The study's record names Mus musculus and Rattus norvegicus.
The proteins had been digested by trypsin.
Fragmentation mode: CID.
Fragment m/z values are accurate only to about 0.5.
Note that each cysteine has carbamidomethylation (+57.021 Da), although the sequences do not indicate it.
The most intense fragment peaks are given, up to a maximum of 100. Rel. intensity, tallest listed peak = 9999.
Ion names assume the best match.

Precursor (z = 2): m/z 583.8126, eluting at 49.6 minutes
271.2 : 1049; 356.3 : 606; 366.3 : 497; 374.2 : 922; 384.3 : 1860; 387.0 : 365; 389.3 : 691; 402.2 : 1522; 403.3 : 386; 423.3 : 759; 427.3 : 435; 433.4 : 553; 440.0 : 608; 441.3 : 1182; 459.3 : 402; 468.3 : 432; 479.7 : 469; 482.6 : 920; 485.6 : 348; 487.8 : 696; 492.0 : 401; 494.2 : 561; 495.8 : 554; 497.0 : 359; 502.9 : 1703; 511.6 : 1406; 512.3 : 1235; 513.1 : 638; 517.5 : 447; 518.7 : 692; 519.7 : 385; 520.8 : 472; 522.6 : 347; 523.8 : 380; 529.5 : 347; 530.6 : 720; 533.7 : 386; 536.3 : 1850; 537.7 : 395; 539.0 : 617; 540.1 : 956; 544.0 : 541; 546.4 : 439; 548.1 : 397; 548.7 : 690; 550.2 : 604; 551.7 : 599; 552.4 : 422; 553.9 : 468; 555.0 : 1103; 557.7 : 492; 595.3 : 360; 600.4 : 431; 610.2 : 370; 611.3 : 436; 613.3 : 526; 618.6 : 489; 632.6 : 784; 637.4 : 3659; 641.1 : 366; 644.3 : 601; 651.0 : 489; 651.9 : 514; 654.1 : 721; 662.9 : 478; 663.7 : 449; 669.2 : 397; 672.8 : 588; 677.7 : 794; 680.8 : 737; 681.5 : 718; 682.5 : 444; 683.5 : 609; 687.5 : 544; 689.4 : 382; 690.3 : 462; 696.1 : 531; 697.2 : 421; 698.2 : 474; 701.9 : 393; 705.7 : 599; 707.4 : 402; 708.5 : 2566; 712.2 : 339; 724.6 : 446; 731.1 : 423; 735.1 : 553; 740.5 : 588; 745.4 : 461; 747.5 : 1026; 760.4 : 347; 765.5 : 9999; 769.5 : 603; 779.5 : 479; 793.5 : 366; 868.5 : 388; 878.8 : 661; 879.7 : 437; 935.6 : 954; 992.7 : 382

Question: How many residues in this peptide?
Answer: 12 residues long.

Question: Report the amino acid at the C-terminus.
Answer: Arginine, R.

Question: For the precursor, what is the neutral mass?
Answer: 1165.611 Da, obtained as 2 × (m/z − 1.00728).

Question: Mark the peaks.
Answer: 271.2 b4-H2O+ or y2-NH3+; 374.2 a5+; 384.3 b5-H2O+; 389.3 y3+; 402.2 b5+; 403.3 b5+ 13C; 441.3 b6-H2O+; 502.9 y10-H2O++; 512.3 b7-H2O+; 536.3 y4+; 613.3 b8-H2O+; 637.4 y5+; 708.5 y6+; 747.5 y7-H2O+; 760.4 b9-H2O+; 765.5 y7+; 935.6 y9+

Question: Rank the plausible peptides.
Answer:
1. SGSGLGATFTLR: high

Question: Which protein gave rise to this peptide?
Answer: Large ribosomal subunit protein bL19m (Mrpl19, A6IAH2, Rattus norvegicus), residues 141 to 152.